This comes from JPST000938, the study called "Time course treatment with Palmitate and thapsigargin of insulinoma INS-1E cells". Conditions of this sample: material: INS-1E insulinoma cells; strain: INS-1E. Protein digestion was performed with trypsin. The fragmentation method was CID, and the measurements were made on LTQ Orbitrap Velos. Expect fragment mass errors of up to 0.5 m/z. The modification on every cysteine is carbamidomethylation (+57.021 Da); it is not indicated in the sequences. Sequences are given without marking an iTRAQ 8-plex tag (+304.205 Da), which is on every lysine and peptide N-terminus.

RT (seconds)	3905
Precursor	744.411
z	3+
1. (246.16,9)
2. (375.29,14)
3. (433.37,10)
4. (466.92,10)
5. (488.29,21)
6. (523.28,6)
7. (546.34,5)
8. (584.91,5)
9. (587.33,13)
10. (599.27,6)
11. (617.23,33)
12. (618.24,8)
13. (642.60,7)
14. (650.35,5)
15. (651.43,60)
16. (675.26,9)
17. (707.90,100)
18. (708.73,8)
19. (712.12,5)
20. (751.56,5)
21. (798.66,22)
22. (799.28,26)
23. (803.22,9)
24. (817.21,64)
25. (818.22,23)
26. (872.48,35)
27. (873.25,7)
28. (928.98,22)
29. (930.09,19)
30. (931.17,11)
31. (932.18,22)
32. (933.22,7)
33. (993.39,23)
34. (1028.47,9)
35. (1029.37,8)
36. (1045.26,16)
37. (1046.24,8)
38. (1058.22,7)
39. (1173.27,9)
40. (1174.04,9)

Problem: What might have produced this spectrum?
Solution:
1. QLEQELQQLSLELEAR 99%

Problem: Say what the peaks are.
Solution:
mz,ion
246.16,y_2
375.29,y_3
433.37,b_1
466.92,b_5^2
488.29,y_4
523.28,b_6^2
546.34,b_2
584.91,y_10-18^2
587.33,b_7^2
599.27,y_5-18
617.23,y_5
618.24,y_5 isotope
650.35,y_11^2
651.43,b_8^2
675.26,b_3
707.90,b_9^2
712.12,y_6-18
751.56,b_10^2
799.28,y_7-18 or b_11-18^2
803.22,b_4
817.21,y_7
818.22,y_7 isotope
872.48,b_12^2
928.98,b_13^2
932.18,b_5
933.22,b_5 isotope
993.39,b_14^2
1028.47,b_6-17
1045.26,b_6
1046.24,b_6 isotope
1058.22,y_9
1173.27,b_7

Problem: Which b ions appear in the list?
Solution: b1, b2, b3, b4, b5, b6, b7, b8, b9, b10, b12, b13 and b14.

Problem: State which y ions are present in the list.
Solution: y2, y3, y4, y5, y7, y9 and y11.